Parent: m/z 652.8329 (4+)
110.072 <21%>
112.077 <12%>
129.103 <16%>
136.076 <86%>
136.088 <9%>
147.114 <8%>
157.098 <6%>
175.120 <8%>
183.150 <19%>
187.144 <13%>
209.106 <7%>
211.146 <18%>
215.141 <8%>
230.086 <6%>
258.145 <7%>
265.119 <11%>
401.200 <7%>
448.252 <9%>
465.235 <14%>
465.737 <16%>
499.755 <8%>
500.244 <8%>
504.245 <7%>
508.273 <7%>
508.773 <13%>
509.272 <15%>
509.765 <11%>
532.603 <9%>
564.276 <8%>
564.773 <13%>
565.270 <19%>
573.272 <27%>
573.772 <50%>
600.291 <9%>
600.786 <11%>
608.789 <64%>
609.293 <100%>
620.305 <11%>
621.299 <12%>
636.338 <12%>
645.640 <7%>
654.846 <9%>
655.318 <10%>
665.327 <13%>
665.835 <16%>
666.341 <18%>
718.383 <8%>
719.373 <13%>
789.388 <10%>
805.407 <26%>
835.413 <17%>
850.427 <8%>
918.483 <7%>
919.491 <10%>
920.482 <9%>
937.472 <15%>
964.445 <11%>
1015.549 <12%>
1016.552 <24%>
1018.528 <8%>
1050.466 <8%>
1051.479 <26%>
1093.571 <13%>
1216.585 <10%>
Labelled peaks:
y1: 147.114
y4: 504.245
y6: 718.383
y7: 805.407
y8: 918.483
y9: 1015.549
y9^2: 508.273
b2: 209.106
b7^2: 401.200
b8^2: 465.235
b10^2: 573.272
b11: 1216.585
b11^2: 608.789
b12^2: 665.327
b15^3: 564.276
y1-18: 129.103
y2-18: 258.145
y5-17: 600.291
y9-17^2: 499.755
b6-18: 655.318
b9-17^2: 500.244
b17-17^2: 937.472
imm H: 110.072
imm Y: 136.076
Assignment: HAVLHDQQSEAIYTPLSTLNNEK
Chance of being right: 0.99
Other contenders: none
Molecular formula: C113H178N32O39; Calculated mass: 2607.2929 Da; Bond coverage: 12 of 22; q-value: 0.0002; Source protein: 2-oxoglutarate dehydrogenase, mitochondrial (KGD1, P20967); Stretches of unproven order: H1-A2, V3-Q7, S9-E10, Y13-T14, T18-L19, N20-E22

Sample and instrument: In terms of species, the sample is from Saccharomyces cerevisiae. Experimental condition: material: mitochondria; genotype: wild type; method: Orbitrap Exploris 480, DDA positive mode. For digestion, trypsin was used. Peptides were fragmented with HCD.